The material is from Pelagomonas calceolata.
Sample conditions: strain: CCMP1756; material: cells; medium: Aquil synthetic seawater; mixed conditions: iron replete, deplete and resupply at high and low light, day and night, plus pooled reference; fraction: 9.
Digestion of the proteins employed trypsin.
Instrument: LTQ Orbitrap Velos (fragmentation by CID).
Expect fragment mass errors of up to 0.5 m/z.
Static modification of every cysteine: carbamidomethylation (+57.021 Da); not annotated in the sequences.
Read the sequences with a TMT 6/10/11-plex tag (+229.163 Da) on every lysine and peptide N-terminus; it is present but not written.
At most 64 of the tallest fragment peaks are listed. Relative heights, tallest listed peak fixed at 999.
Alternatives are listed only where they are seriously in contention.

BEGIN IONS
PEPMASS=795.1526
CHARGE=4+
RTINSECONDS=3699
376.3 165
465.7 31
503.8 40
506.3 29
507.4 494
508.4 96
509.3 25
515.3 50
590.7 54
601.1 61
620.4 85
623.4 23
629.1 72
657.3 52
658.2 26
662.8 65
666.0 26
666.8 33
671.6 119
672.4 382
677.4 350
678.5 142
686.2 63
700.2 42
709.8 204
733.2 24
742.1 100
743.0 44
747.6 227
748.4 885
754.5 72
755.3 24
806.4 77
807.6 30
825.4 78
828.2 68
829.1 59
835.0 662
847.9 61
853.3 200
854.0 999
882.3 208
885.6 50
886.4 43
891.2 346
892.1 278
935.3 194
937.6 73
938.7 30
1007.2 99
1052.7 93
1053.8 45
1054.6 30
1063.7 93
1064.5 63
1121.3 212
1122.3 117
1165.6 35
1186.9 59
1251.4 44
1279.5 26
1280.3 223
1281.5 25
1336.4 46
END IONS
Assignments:
| m/z | ion |
|---|---|
| 376.3 | y1 |
| 507.4 | y2 |
| 508.4 | y2 13C |
| 515.3 | b7(2+) |
| 620.4 | y3 |
| 657.3 | b10(2+) |
| 677.4 | y4 |
| 678.5 | y4 13C |
| 754.5 | b12(2+) |
| 806.4 | y5 |
| 807.6 | y5 13C |
| 885.6 | b14(2+) |
| 891.2 | b22(3+) |
| 937.6 | y6 |
| 938.7 | y6 13C |
| 1007.2 | b16(2+) |
| 1052.7 | y7 |
| 1053.8 | y7 13C |
| 1063.7 | b17(2+) |
| 1121.3 | b18(2+) |
| 1165.6 | y8 |
Assignment: MRDNAIVGNIGHFDNEIDMEGLMK
Confidence in the match: 99%
Calculated mass: 3176.5823 Da
Explained intensity: 31%
Bond coverage: 12 of 23
Source protein: Adenosylhomocysteinase (PCAL00307_LOCUS10889, A0A7S3ZVV0)
Taxon: Pelagomonas calceolata